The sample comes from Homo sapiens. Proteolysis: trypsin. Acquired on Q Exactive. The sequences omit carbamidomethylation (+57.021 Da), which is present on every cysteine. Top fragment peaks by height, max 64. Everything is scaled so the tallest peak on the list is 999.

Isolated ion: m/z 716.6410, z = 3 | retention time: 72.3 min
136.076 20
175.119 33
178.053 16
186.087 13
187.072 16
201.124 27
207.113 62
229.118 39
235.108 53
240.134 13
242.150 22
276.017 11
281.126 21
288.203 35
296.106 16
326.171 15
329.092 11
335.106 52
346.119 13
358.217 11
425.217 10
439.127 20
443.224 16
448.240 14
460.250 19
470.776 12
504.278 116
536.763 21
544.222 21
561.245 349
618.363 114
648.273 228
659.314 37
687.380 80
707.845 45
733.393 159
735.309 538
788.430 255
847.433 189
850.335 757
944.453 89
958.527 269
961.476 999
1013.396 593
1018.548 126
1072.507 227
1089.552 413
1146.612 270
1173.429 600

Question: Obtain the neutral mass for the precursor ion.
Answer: Take the m/z, subtract 1.00728, multiply what remains by 3, and you get 2146.901 Da.

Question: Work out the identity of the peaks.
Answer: 175.119 (y1), 561.245 (y4), 281.126 (y4++), 648.273 (y5), 735.309 (y6), 850.335 (y7), 1013.396 (y8), 1173.429 (y9), 235.108 (b2), 847.433 (b9), 544.222 (y4-NH3), 659.314 (b7-H2O), 207.113 (a2), 186.087 (int(QG)), 346.119 (int(GQC)), 439.127 (int(CYD)), 136.076 (imm. Y)

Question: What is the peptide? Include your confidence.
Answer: {"SFLGSQGIGQCYDSSPCER": "99%"}

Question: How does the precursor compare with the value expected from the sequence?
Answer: The calculated m/z equals 716.6422; accordingly, the error equals -1.7 ppm.

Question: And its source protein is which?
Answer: Basement membrane-specific heparan sulfate proteoglycan core protein (HSPG2, P98160), residues 4092 to 4110.

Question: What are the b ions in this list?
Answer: b2 and b9.

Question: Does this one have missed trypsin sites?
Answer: Count: 0.